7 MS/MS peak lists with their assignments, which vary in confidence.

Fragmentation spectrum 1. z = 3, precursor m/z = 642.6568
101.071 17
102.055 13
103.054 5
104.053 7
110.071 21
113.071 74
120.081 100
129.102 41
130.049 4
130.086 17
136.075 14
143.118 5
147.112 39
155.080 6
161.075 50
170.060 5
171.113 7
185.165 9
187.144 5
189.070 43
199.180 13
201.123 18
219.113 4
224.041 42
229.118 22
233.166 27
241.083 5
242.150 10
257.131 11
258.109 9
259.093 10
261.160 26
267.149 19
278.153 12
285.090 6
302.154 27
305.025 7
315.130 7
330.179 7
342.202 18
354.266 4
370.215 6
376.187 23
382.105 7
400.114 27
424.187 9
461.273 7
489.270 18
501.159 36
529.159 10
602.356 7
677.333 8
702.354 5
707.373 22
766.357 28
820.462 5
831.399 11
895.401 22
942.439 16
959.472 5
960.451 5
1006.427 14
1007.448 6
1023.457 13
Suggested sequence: GMLFLDLIQEGNM[Oxidation]GLMK
Est. probability: 95%
Peak assignments: 147.112 (y1); 278.153 (y2); 766.357 (y7); 895.401 (y8); 1023.457 (y9); 189.070 (b2); 302.154 (b3); 677.333 (b6); 129.102 (y1-18); 130.086 (y1-17); 831.399 (y8-64); 1006.427 (y9-17); 161.075 (a2); 315.130 (internal-QEG); 342.202 (internal-LDL); 376.187 (internal-FLD); 489.270 (internal-LFLD); 101.071 (immonium Q); 102.055 (immonium E); 104.053 (immonium M); 120.081 (immonium F)

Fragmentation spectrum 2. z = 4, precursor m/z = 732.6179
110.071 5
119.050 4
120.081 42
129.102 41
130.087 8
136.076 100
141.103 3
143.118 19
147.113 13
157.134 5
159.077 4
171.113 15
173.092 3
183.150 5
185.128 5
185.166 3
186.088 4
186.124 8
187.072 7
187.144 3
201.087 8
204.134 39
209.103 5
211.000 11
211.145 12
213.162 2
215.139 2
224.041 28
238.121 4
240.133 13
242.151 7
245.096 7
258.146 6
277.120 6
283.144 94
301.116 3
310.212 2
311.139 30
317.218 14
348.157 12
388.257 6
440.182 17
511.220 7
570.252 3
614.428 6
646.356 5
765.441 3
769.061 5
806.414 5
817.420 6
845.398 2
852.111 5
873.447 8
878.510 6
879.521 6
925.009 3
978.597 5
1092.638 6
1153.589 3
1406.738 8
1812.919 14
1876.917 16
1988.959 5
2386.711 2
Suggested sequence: YFEALGLEKPM[Oxidation]PEDGYRGEDIIAIGK
Est. probability: 90%
Peak assignments: 147.113 (y1); 204.134 (y2); 317.218 (y3); 388.257 (y4); 614.428 (y6); 646.356 (y12^2+); 1406.738 (y13); 1876.917 (y17); 806.414 (y22^3+); 311.139 (b2); 440.182 (b3); 511.220 (b4); 129.102 (y1-18); 130.087 (y1-17); 186.124 (y2-18); 1812.919 (y17-64); 283.144 (a2); 143.118 (internal-LG-28); 157.134 (internal-AL-28); 159.077 (internal-GE-28); 171.113 (internal-LG); 173.092 (internal-EA-28); 185.128 (internal-AL); 187.072 (internal-GE); 201.087 (internal-EA); 240.133 (internal-EK-18); 242.151 (internal-ALG); 245.096 (internal-PM[Oxidation]); 258.146 (internal-EK); 277.120 (internal-FE); 348.157 (internal-FEA); 120.081 (immonium F); 136.076 (immonium Y)

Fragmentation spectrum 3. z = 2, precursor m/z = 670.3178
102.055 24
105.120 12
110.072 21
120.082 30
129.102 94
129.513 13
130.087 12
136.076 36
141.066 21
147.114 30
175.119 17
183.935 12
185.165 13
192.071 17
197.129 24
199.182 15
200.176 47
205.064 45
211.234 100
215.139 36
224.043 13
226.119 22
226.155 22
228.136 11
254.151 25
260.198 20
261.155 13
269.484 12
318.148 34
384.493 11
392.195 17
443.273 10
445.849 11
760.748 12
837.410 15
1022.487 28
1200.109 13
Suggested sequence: M[Oxidation]GLNAAEQFTNK
Est. probability: 90%
Peak assignments: 147.114 (y1); 261.155 (y2); 837.410 (y7); 1022.487 (y9); 205.064 (b2); 318.148 (b3); 129.102 (y1-18); 130.087 (y1-17); 141.066 (b2-64); 254.151 (b3-64); 102.055 (immonium E); 120.082 (immonium F)

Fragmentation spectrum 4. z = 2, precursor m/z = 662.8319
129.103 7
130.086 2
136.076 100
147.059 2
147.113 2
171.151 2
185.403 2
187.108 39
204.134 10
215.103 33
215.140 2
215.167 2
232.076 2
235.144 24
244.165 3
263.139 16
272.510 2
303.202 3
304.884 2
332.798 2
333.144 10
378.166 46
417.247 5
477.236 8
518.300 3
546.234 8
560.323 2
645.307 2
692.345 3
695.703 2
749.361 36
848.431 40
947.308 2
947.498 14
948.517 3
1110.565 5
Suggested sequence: DVYVVGC[+71.0371]TNVGK
Est. probability: 90%
Peak assignments: 147.113 (y1); 204.134 (y2); 303.202 (y3); 417.247 (y4); 518.300 (y5); 692.345 (y6); 749.361 (y7); 848.431 (y8); 947.498 (y9); 1110.565 (y10); 215.103 (b2); 378.166 (b3); 477.236 (b4); 129.103 (y1-18); 130.086 (y1-17); 187.108 (a2); 232.076 (internal-GC[+71.0371]); 235.144 (internal-VY-28); 263.139 (internal-VY); 136.076 (immonium Y)

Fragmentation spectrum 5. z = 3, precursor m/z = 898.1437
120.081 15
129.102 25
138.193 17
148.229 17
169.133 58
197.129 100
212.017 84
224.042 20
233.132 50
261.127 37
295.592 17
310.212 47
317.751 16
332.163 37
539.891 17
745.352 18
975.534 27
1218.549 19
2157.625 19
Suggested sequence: M[Oxidation]LAMLENAGLITLDSKVETVDATLK
Est. probability: 60%
Not ruled out: another sequence or form (confidence 40%)
Peak assignments: 975.534 (y9); 261.127 (b2); 332.163 (b3); 129.102 (y1-18); 197.129 (b2-64); 233.132 (a2)

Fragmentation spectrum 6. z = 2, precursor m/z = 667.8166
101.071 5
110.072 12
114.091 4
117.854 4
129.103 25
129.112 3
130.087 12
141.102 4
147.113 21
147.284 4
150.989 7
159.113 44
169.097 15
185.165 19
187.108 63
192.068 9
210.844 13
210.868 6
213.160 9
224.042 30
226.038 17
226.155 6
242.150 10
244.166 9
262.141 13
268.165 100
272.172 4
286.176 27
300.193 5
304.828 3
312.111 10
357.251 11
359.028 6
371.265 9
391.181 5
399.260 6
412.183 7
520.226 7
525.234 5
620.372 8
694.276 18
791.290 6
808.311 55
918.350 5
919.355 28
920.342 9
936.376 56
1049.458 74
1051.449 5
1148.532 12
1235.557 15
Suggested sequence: VSVLQNC[+71.0371]EEDK
Est. probability: 90%
Peak assignments: 147.113 (y1); 262.141 (y2); 391.181 (y3); 520.226 (y4); 694.276 (y5); 808.311 (y6); 936.376 (y7); 1049.458 (y8); 525.234 (y8^2+); 1148.532 (y9); 1235.557 (y10); 187.108 (b2); 286.176 (b3); 399.260 (b4); 129.103 (y1-18); 130.087 (y1-17); 791.290 (y6-17); 918.350 (y7-18); 919.355 (y7-17); 169.097 (b2-18); 268.165 (b3-18); 159.113 (a2); 371.265 (a4); 185.165 (internal-VL-28); 213.160 (internal-VL); 242.150 (internal-LQ); 300.193 (internal-SVL); 101.071 (immonium Q)

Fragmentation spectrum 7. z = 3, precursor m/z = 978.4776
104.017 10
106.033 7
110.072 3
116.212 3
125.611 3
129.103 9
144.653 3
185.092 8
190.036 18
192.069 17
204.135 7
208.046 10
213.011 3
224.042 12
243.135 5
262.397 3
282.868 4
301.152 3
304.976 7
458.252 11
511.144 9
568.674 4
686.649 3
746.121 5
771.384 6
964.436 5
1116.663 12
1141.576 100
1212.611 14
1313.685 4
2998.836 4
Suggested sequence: ISKEEM[Oxidation]TEILEEATTAPSSVNAQPWR
Est. probability: 60%
Not ruled out: another sequence or form (confidence 40%)
Peak assignments: 771.384 (y6); 1141.576 (y10); 1212.611 (y11); 1313.685 (y12); 458.252 (b4); 964.436 (b8); 185.092 (internal-PS); 243.135 (internal-EI); 301.152 (internal-SVN)

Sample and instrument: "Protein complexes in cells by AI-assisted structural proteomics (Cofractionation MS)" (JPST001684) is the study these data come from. Sample origin: Bacillus subtilis subsp. subtilis str. 168. The study maps protein–protein interactions in Bacillus subtilis by combining in-cell crosslinking MS, co-fractionation MS and AlphaFold-Multimer structure prediction. In this co-fractionation dataset, lysates of cells crosslinked in vivo with DSSO and of untreated cells (three replicates each) were separated by size exclusion chromatography and fractions analysed by label-free LC-MS/MS to compare co-elution profiles. Peptides were generated by digestion with trypsin. Note that the instrument was Q Exactive.